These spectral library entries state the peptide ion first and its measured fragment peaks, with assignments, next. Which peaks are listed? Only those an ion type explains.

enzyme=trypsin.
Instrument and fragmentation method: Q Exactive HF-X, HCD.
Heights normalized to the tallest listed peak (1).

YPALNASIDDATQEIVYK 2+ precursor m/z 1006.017
101.073=0.11[imm(Q)] 129.104=0.35[y1-H2O] 130.088=0.19[y1-NH3] 136.078=0.40[imm(Y)] 147.115=0.47[y1] 169.099=0.33[PA internal] 173.131=0.20[SI-CO internal] 201.126=0.29[SI internal]
229.122=0.15[ID internal] 230.117=0.32[TQ internal] 233.131=0.36[a2] 258.112=0.20[QE internal] 261.127=0.67[b2] 282.185=0.53[PAL internal] 292.169=0.11[y2-H2O] 310.180=0.98[y2]
332.165=1.00[b3] 359.159=0.13[TQE internal] 396.230=0.22[PALN internal] 409.250=0.66[y3] 417.257=0.46[a4] 445.250=0.42[b4] 467.270=0.22[PALNA internal] 522.336=0.28[y4]
531.299=0.11[a5] 542.270=0.19[b5-NH3] 559.296=0.34[b5] 602.342=0.19[a6] 630.332=0.37[b6] 651.380=0.15[y5] 717.368=0.12[b7] 880.486=0.17[y7]
924.487=0.27[y17 2+] 924.987=0.39[y17 2+ 13C] 951.523=0.27[y8] 997.007=0.14[p-H2O 2+] 997.511=0.34[p-NH3 2+] 1060.511=0.12[b10] 1066.551=0.27[y9] 1181.582=0.57[y10]
1294.669=0.31[y11] 1381.704=0.64[y12] 1452.750=0.36[y13] 1489.697=0.15[b14] 1566.786=0.46[y14] 1679.874=0.14[y15] 1680.877=0.16[y15 13C]
Certainty: 99%

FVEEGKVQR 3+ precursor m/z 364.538
102.057=0.07[imm(E)] 112.089=0.02[imm(R-NH3)] 120.083=1.00[imm(F)] 175.122=0.13[y1] 186.126=0.08[GK internal] 201.126=0.07[VE-CO internal] 219.152=0.33[a2] 229.120=0.08[VE internal]
231.101=0.06[EE-CO internal] 241.085=0.05[EE-H2O internal] 247.147=0.04[b2] 259.096=0.04[EE internal] 265.677=0.02[y4 2+] 294.189=0.12[y5 2+] 303.182=0.13[y2] 316.119=0.02[EEG internal]
349.707=0.11[y6-H2O 2+] 358.711=0.06[y6 2+] 402.252=0.18[y3] 414.227=0.42[y7-H2O 2+] 423.233=0.13[y7 2+] 472.770=0.14[y8 2+] 587.369=0.19[y5] 716.417=0.10[y6]
845.465=0.03[y7]
Certainty: 99%

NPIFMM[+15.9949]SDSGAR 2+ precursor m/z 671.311
120.083=0.19[imm(F)] 175.121=0.42[y1] 184.111=0.16[a2] 195.079=0.11[b2-NH3] 212.106=0.35[b2] 307.181=0.26[b3-H2O] 308.164=0.63[b3-NH3] 325.192=0.89[b3]
390.215=0.37[y4] 505.246=0.10[y5] 509.218=0.07[y9 2+] 585.292=0.12[b5-H2O] 592.277=0.28[y6] 639.306=0.06[p-CH4SO 2+] 675.314=0.20[y7-CH4SO] 739.314=0.40[y7]
806.357=0.43[y8-CH4SO] 870.357=0.61[y8] 953.427=0.80[y9-CH4SO] 1017.426=1.00[y9] 1130.521=0.16[y10]
Certainty: 99%